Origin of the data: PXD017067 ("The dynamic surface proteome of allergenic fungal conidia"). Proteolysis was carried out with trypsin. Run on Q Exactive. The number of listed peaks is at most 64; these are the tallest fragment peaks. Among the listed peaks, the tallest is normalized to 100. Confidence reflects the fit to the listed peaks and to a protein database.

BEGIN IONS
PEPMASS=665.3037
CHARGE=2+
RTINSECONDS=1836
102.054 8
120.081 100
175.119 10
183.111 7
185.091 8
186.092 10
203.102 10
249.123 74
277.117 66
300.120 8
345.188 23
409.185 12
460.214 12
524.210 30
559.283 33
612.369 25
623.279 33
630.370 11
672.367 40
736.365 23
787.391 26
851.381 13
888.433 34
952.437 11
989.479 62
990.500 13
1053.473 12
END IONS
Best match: FETTDLVDM(+15.99)SR (secure, 99%)
Mods: oxidation on M9; Elemental formula: C55H88N14O22S; Calculated monoisotopic mass: 1328.5918 Da; Precursor error: +0.8 ppm; Bonds covered: 8 of 10; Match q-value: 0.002; Source protein: Uncharacterized protein (AFUB_097500, B0YE15); Residues: 93-103; Precursor neutral mass: 1328.593 Da
Interpreted peaks: 102.054 -> E immonium; 120.081 -> F immonium; 175.119 -> y1; 185.091 -> TT-H2O internal; 203.102 -> TT internal; 249.123 -> a2; 277.117 -> b2; 345.188 -> y3-CH4SO; 409.185 -> y3; 460.214 -> y4-CH4SO; 524.210 -> y4; 559.283 -> y5-CH4SO; 623.279 -> y5; 672.367 -> y6-CH4SO; 736.365 -> y6; 787.391 -> y7-CH4SO; 851.381 -> y7; 888.433 -> y8-CH4SO; 952.437 -> y8; 1053.473 -> y9